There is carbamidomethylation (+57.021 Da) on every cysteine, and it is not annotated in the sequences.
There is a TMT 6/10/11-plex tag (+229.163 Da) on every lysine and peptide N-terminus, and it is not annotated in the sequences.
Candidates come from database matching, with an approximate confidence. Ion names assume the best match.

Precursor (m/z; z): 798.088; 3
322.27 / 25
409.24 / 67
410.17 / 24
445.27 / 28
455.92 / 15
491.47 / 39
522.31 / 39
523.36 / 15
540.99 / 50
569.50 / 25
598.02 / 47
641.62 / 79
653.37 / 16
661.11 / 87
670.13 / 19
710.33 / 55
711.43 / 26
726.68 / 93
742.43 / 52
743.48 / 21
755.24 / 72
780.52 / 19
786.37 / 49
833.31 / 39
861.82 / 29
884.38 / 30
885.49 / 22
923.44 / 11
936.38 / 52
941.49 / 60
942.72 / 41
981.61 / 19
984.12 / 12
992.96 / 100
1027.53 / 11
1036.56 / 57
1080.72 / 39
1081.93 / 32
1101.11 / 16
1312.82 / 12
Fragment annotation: 322.27 y2; 409.24 y3; 522.31 y4; 653.37 y5; 710.33 y6; 884.38 y8; 941.49 y9; 445.27 b3; 742.43 b6; 455.92 b8++; 981.61 b9; 1080.72 b10; 569.50 b11++; 598.02 b12++; 641.62 b13++; 670.13 b14++; 726.68 b15++; 755.24 b16++; 936.38 b20++; 992.96 b21++; 923.44 y9-H2O; 661.11 b14-H2O++; 1027.53 b22-H2O++ or b22-NH3++; 410.17 y3 iso1; 523.36 y4 iso1; 711.43 y6 iso1; 743.48 b6 iso1; 885.49 y8 iso1
Putative peptide: GSAPVTPAAVGGSGLGSSGMLSFR - 99%
PTMs: only the fixed ones; Calculated mass: 2391.2419 Da; Share of listed intensity explained: 75%; Cleavages seen: 16 of 23; Source protein: Protein transport protein Sec61 subunit beta (PAPYR_7685, A0ABQ8UJI8); Protein's organism: Paratrimastix pyriformis; Measured neutral mass: 2391.242 Da

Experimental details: This sample is of Paratrimastix pyriformis origin. Proteolytic enzyme: trypsin. How were the spectra acquired? On Orbitrap Fusion, using CID. Fragment tolerance: 0.5 m/z.